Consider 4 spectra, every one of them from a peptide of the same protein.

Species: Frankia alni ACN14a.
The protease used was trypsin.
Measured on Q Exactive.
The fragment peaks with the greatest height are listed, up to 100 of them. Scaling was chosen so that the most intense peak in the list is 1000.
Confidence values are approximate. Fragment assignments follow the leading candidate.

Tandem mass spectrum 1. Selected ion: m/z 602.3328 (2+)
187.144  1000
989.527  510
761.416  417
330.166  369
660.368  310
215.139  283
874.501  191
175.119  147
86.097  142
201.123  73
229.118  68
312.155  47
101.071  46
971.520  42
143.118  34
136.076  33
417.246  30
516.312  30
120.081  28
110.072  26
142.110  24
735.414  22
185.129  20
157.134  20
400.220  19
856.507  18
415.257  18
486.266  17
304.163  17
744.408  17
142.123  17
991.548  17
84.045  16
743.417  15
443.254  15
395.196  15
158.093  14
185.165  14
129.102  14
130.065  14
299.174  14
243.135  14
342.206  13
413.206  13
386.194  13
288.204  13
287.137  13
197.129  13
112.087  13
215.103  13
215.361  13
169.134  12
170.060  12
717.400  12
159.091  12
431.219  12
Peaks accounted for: 84.045 imm. E-H2O, 86.097 imm. L/I, 112.087 imm. R-NH3, 158.093 y1-NH3+, 175.119 y1+, 187.144 a2+, 197.129 b2-H2O+, 201.123 int LD-CO, 215.139 b2+, 229.118 int LD, 243.135 int LE, 287.137 y2-NH3+, 304.163 y2+, 312.155 b3-H2O+, 330.166 b3+, 400.220 y3-NH3+, 415.257 a4+, 417.246 y3+, 443.254 b4+, 486.266 y9-H2O++, 516.312 y4+, 660.368 y6+, 761.416 y7+, 874.501 y8+, 971.520 y9-H2O+, 989.527 y9+
Putative peptide: TLDLTGSVLER
Confidence: 99%
Also possible: none

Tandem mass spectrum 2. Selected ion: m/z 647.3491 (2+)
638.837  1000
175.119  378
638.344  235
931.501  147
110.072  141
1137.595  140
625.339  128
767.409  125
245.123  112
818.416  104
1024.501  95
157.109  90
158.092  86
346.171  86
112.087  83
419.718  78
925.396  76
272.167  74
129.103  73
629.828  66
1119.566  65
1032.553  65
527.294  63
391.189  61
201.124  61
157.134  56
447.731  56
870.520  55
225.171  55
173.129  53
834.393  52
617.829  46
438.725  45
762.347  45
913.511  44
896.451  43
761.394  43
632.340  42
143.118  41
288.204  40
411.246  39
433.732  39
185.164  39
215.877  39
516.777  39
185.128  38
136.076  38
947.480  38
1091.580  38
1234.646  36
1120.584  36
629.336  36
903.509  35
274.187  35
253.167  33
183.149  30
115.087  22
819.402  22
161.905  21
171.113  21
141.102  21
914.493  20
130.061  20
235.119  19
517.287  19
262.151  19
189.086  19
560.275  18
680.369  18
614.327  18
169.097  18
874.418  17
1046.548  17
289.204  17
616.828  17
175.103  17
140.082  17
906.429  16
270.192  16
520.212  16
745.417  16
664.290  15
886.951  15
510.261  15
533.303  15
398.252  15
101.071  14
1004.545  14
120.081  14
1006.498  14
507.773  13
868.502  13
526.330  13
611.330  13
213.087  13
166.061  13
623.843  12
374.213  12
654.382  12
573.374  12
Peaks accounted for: 101.071 imm. Q, 112.087 imm. R-NH3, 120.081 imm. F, 143.118 int GL-CO, 157.109 y1-H2O+, 158.092 y1-NH3+, 171.113 int GL, 175.119 y1+, 189.086 int TS, 245.123 y2-NH3+, 253.167 b2-NH3+, 262.151 y2+, 270.192 b2+, 346.171 y3-NH3+, 398.252 b3+, 507.773 b9-H2O++, 510.261 b4-NH3+, 516.777 b9++, 527.294 b4+, 533.303 y5+, 614.327 b5+, 638.344 precursor-H2O++, 638.837 precursor-NH3++, 680.369 y6+, 761.394 b6+, 767.409 y7+, 818.416 b7+, 896.451 y8+, 903.509 a8+, 931.501 b8+, 1006.498 y9-H2O+, 1024.501 y9+, 1032.553 b9+, 1091.580 a10+, 1119.566 b10+, 1137.595 y10+
Putative peptide: RLQESFGLTSR
Confidence: 99%
Also possible: none

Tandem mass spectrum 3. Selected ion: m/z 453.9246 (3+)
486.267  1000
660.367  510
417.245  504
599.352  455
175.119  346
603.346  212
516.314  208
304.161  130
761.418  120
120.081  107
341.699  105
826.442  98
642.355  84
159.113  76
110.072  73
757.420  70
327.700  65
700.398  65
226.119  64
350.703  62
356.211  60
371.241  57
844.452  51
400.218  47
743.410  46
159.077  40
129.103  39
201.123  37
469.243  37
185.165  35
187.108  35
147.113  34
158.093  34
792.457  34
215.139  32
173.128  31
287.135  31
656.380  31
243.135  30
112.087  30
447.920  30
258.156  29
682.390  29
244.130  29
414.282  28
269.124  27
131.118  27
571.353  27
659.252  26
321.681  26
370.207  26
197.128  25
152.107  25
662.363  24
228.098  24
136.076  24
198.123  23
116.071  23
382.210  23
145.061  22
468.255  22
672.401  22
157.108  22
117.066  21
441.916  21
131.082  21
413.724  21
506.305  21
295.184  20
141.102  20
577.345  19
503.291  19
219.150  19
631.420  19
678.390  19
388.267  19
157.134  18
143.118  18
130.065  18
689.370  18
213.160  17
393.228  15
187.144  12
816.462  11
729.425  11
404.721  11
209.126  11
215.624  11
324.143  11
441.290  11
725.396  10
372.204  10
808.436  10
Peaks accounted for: 112.087 imm. R-NH3, 117.066 int GS-CO, 131.082 int TG-CO, 145.061 int GS, 157.108 y1-H2O+, 158.093 y1-NH3+, 159.077 int TG, 159.113 int SV-CO, 175.119 y1+, 185.165 int VL-CO, 187.108 int SV, 187.144 int TL-CO, 197.128 int TL-H2O, 209.126 y3++, 213.160 int VL, 215.139 int TL, 226.119 int GSV-H2O, 243.135 int LE, 244.130 int GSV, 258.156 b2+, 287.135 y2-NH3+, 304.161 y2+, 321.681 y6-H2O++, 341.699 b6-H2O++, 350.703 b6++, 370.207 b7-H2O++, 371.241 b3+, 372.204 y7-H2O++, 400.218 y3-NH3+, 413.724 b8-H2O++, 417.245 y3+, 447.920 precursor-H2O+++, 468.255 b4-H2O+, 469.243 b4-NH3+, 486.267 b4+, 516.314 y4+, 571.353 a5+, 599.352 b5+, 603.346 y5+, 642.355 y6-H2O+, 660.367 y6+, 672.401 a6+, 682.390 b6-H2O+, 700.398 b6+, 729.425 a7+, 743.410 y7-H2O+, 757.420 b7+, 761.418 y7+, 816.462 a8+, 826.442 b8-H2O+, 844.452 b8+
Putative peptide: RTLDLTGSVLER
Confidence: 99%
Also possible: none

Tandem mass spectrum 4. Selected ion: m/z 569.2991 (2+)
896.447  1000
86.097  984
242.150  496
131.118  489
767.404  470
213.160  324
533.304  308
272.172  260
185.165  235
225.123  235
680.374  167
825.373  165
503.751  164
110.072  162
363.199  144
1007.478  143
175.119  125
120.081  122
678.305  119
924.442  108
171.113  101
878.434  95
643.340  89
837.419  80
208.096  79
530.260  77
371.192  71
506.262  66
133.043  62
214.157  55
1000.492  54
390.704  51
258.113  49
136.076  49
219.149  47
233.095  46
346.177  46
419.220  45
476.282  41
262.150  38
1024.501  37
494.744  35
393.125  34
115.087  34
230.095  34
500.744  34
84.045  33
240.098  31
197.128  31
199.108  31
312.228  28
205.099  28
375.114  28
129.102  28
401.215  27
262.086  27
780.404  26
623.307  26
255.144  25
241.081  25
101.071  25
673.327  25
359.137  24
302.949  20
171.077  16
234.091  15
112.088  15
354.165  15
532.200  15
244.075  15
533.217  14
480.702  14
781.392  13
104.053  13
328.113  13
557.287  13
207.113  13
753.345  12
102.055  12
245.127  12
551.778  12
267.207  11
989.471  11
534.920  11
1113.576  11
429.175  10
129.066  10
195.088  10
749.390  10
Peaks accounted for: 84.045 imm. E-H2O, 86.097 imm. L/I, 101.071 imm. Q, 102.055 imm. E, 112.088 imm. R-NH3, 120.081 imm. F, 171.113 int GL, 175.119 y1+, 205.099 int FG, 214.157 a2+, 225.123 b2-NH3+, 242.150 b2+, 245.127 y2-NH3+, 262.150 y2+, 354.165 b3-NH3+, 363.199 y3+, 371.192 b3+, 476.282 y4+, 503.751 y9-H2O++, 533.304 y5+, 680.374 y6+, 749.390 y7-H2O+, 767.404 y7+, 878.434 y8-H2O+, 896.447 y8+, 1007.478 y9-NH3+, 1024.501 y9+
Putative peptide: LQESFGLTSR
Confidence: 99%
Also possible: none

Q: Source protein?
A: Uncharacterized protein (FRAAL5893, Q0RDF1).

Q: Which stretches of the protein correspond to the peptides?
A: RTLDLTGSVLER (287-298), TLDLTGSVLER (288-298), RLQESFGLTSR (325-335), LQESFGLTSR (326-335).

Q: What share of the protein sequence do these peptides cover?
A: 23 of 551 residues covered (4%).